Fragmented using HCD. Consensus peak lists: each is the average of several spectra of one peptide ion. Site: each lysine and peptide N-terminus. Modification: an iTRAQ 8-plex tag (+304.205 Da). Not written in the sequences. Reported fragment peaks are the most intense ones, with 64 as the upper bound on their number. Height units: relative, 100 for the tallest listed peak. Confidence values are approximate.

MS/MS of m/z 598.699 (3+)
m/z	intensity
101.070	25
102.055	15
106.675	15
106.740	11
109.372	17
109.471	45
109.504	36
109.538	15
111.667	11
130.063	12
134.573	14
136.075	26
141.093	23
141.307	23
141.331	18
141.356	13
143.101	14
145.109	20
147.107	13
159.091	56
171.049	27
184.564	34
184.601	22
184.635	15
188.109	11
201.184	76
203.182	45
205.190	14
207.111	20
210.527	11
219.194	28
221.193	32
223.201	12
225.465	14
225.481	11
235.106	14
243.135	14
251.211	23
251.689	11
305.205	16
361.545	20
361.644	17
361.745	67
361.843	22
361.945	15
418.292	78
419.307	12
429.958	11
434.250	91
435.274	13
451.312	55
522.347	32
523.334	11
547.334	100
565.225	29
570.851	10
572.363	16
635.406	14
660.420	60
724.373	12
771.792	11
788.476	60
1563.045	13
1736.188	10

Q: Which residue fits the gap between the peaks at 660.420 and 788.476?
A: They sit 128.056 apart, and that matches glutamine (Q) (residue mass 128.059).

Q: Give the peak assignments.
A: 451.312 is y1, 522.347 is y2, 434.250 is b1, 547.334 is b2, 660.420 is b3, 788.476 is b4, 101.070 is imm. Q, 102.055 is imm. E, 305.205 is intact tag

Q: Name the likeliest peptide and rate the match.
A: ELLQLEELAK
Confidence: secure